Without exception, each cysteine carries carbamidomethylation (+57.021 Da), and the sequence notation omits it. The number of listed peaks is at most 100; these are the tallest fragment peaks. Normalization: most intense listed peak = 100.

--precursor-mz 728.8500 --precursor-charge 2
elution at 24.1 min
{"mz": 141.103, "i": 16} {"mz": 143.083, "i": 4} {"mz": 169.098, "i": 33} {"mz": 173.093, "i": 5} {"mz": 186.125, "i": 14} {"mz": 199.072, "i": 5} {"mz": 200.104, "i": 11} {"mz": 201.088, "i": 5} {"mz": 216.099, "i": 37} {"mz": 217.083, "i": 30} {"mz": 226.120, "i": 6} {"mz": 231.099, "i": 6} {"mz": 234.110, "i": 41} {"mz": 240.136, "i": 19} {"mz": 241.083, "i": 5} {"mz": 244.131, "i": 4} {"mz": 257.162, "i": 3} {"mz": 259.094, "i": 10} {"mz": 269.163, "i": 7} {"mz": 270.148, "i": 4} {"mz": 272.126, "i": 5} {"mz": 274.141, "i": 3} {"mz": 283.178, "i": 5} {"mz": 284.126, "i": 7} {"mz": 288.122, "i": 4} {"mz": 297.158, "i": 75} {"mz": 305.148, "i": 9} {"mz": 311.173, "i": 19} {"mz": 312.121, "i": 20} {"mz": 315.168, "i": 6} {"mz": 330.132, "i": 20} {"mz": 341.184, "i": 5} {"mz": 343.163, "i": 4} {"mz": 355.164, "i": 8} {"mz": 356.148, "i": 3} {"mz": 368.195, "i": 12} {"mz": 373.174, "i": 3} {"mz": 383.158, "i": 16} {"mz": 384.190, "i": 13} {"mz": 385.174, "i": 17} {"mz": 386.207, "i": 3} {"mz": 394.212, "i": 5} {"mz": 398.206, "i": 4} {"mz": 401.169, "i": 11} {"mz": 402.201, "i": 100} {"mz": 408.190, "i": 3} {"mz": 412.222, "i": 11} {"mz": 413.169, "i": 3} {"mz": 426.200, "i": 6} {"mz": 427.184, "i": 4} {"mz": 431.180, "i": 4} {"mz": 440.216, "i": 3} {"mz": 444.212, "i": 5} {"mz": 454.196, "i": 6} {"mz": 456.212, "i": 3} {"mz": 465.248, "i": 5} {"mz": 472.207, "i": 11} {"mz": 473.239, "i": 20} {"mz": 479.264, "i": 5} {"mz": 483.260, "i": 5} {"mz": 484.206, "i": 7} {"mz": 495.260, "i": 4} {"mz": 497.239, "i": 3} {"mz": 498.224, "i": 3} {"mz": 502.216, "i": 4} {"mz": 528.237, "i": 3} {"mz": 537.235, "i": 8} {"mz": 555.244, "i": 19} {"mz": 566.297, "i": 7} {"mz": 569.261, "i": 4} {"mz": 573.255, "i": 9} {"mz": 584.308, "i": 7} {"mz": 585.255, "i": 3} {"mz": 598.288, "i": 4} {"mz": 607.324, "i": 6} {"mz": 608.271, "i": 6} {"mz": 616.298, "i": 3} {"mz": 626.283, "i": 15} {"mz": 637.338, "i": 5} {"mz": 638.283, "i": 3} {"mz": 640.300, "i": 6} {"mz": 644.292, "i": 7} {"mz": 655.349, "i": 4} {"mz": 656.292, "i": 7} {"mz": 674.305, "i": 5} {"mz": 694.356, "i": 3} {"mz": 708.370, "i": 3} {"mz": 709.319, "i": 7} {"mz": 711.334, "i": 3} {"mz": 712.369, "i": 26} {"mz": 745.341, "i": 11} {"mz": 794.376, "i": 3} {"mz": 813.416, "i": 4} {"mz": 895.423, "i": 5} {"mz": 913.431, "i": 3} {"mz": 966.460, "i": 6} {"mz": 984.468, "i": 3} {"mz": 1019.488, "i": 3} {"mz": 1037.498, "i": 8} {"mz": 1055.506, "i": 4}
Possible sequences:
1. EEAAATATPAAAPAQS (confidence 0.99)
PTMs: none; Calculated mass: 1455.6842 Da; Share of listed intensity explained: 77%; Bond coverage: 12 of 15; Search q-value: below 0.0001; Organism: Trichoplusia ni; Precursor neutral mass: 1455.685 Da; Order not fixed by the main ion series: P9-A10, Q15-S16
Peak labels:
  234.110 y2 +QS
  305.148 y3 +A
  402.201 y4 +P
  473.239 y5 +A
  712.369 y8 +PAA
  813.416 y9 +T
  259.094 b2 +EE
  330.132 b3 +A
  401.169 b4 +A
  472.207 b5 +A
  573.255 b6 +T
  644.292 b7 +A
  745.341 b8 +T
  913.431 b10 +PA
  984.468 b11 +A
  1055.506 b12 +A
  216.099 y2-H2O
  217.083 y2-NH3
  288.122 y3-NH3
  384.190 y4-H2O
  385.174 y4-NH3
  456.212 y5-NH3
  598.288 y7-NH3
  694.356 y8-H2O
  241.083 b2-H2O
  312.121 b3-H2O
  383.158 b4-H2O
  454.196 b5-H2O
  555.244 b6-H2O
  626.283 b7-H2O
  895.423 b10-H2O
  966.460 b11-H2O
  1037.498 b12-H2O
  231.099 a2
  373.174 a4
  444.212 a5
  616.298 a7
  141.103 PA-CO internal
  143.083 AA internal
  169.098 PA internal
  173.093 AT internal
  200.104 AQ internal
  201.088 EA internal
  226.120 AAT-H2O internal
  240.136 PAA internal
  244.131 AAT internal
  270.148 ATP internal
  272.126 EAA internal
  274.141 TAT internal
  297.158 PAQ internal
  311.173 PAAA internal
  315.168 AAAT internal
  341.184 ATPA internal
  343.163 EAAA internal
  368.195 APAQ internal
  479.264 PAAAPA internal

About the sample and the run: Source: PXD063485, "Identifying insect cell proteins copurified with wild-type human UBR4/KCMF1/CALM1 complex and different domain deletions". Taxon: Trichoplusia ni. Experimental condition: strain: High Five cells; material: purified recombinant human UBR4/KCMF1/CALM1 complex with copurified insect proteins; extract: HisTrap affinity and size-exclusion purification. Proteins were digested with trypsin. Data were collected with HCD fragmentation on Orbitrap Exploris 480.